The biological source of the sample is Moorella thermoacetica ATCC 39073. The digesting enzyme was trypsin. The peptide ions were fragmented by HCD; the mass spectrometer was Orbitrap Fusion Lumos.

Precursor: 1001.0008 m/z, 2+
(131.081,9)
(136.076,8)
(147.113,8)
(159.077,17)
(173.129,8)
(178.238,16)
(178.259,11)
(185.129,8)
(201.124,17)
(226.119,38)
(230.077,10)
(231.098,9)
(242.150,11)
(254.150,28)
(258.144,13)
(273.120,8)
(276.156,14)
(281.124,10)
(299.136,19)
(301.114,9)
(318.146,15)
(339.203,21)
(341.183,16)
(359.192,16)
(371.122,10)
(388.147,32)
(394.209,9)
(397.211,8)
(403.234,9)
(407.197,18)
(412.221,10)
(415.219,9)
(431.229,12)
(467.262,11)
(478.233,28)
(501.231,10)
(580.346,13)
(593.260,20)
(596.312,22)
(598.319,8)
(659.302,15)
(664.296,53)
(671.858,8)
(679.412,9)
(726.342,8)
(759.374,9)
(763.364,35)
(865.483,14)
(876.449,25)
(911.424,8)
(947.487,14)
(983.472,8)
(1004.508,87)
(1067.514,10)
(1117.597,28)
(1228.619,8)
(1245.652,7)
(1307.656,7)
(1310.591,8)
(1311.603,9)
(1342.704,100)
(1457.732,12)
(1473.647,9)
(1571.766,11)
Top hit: ASISANDPQIGALVADAMEK
Assignment confidence: 0.99
Modifications: none
Monoisotopic mass: 1999.9885 Da
Error: -0.7 ppm
Explained intensity: 74%
Precursor neutral mass: 1999.987 Da
Cleavage: one end was not made by the enzyme
Peak assignments:
147.113 y1
276.156 y2
407.197 y3
478.233 y4
593.260 y5
664.296 y6
763.364 y7
876.449 y8
947.487 y9
1004.508 y10
1117.597 y11
1245.652 y12
1342.704 y13
671.858 y13++
1457.732 y14
1571.766 y15
159.077 b2
359.192 b4
659.302 b7
258.144 y2-H2O
1228.619 y12-NH3
254.150 b3-H2O
341.183 b4-H2O
412.221 b5-H2O
131.081 a2
173.129 int(SI-CO)
185.129 int(AL)
201.124 int(SI)
226.119 int(PQ)
230.077 int(ND)
242.150 int(QI)
273.120 int(SAN)
301.114 int(AND)
339.203 int(PQI)
388.147 int(SAND)
467.262 int(PQIGA)
580.346 int(PQIGAL)